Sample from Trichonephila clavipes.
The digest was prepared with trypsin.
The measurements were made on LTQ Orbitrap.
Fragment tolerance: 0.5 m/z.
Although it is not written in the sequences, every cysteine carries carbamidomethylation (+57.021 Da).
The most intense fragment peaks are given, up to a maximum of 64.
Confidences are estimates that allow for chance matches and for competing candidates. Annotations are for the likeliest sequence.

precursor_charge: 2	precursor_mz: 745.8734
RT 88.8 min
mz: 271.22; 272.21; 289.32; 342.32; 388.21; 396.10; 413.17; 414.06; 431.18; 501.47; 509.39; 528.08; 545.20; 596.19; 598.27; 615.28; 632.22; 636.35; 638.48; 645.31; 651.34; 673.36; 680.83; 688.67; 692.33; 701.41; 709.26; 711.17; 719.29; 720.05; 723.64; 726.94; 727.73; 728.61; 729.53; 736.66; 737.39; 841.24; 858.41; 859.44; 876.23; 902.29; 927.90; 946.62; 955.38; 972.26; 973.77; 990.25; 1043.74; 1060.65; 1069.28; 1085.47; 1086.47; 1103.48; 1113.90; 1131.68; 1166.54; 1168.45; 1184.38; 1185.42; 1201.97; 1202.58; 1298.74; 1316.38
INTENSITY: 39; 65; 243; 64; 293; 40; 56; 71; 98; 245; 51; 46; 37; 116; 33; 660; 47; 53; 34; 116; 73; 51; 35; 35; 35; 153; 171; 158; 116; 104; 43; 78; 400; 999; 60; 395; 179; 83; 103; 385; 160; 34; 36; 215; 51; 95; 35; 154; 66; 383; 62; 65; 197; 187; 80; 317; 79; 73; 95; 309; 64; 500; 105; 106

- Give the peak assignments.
  388.21: y3 +VNR, 501.47: y4 +L, 615.28: y5 +N, 728.61: y6 +L, 859.44: y7 +M, 946.62: y8 +S, 1060.65: y9 +N, 1131.68: y10 +A, 1202.58: y11 +A, 645.31: y12 2+ +S, 431.18: b5, 545.20: b6 +N, 632.22: b7 +S, 876.23: b9 +ML, 990.25: b10 +N, 1103.48: b11 +L, 1316.38: b13 +VN, 598.27: y5-NH3, 342.32: b4-H2O, 413.17: b5-H2O, 414.06: b5-NH3, 528.08: b6-NH3, 858.41: b9-H2O, 972.26: b10-H2O, 1085.47: b11-H2O, 1086.47: b11-NH3, 1298.74: b13-H2O, 289.32: y2 or b3, 736.66: precursor-H2O 2+, 729.53: y6 isotope

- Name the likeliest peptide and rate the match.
  NSSAANSMLNLVNR (confidence 99%)

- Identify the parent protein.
  Major ampullate spidroin 3B variant 3 (MaSp3B3, A0A8X6WIM3), residues 2731 to 2744.

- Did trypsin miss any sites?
  Zero missed sites.

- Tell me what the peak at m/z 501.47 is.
  You are looking at y4 at m/z 501.47, which corresponds to the last 4 residues (LVNR), charge 1+.

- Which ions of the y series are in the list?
  y3, y4, y5, y6, y7, y8, y9, y10, y11 and y12.